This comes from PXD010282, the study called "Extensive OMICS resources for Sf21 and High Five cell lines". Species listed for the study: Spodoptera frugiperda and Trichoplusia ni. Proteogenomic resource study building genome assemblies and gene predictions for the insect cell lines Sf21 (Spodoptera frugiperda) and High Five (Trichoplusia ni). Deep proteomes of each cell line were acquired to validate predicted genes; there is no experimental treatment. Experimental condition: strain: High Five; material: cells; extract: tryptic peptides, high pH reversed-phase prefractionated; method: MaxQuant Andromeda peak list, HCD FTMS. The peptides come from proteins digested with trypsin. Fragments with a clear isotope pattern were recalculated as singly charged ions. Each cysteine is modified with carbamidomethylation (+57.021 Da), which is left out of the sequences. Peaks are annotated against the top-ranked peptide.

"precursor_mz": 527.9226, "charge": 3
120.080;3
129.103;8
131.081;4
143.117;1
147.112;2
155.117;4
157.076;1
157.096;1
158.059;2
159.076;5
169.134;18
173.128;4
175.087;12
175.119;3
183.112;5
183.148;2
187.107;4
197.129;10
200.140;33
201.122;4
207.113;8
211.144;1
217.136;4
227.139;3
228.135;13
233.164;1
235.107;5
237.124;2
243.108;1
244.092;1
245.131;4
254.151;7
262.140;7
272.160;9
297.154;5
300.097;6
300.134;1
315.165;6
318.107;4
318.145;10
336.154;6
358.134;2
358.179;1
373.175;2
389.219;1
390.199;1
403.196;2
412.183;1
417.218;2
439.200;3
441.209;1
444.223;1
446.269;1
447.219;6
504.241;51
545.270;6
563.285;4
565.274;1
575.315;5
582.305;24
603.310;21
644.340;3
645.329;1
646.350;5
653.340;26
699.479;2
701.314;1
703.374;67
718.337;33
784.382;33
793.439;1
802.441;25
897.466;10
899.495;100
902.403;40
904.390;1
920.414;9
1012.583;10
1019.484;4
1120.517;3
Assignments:
y1 +K: 147.11
y2 +D: 262.14
y3 +Q: 390.20
y4 +G: 447.22
y5 +G: 504.24
y6 +V: 603.31
y7 +D: 718.34
y8 +W(ox): 920.41
y9 +V: 1019.48
y10 +T: 1120.52
b2 +NI: 228.14
b3 +S: 315.17
b5 +FT: 563.29
y1-H2O: 129.10
y3-NH3: 373.18
y7-NH3: 701.31
y8-H2O: 902.40
b3-H2O: 297.15
b4-H2O: 444.22
b5-H2O: 545.27
b6-H2O: 644.34
b6-NH3: 645.33
a2: 200.14
GGQ internal: 243.11
SFT-H2O internal: 318.15
SFT internal: 336.15
GGQD internal: 358.13
TVW(ox) internal: 403.20
imm(F): 120.08
Peptide candidates:
1) NISFTVW(ox)DVGGQDK (prob. 0.90)
Modifications: oxidation on W7
Chemical formula: C70H104N18O24
Calculated mass: 1580.7471 Da
Mass error: -0.7 ppm
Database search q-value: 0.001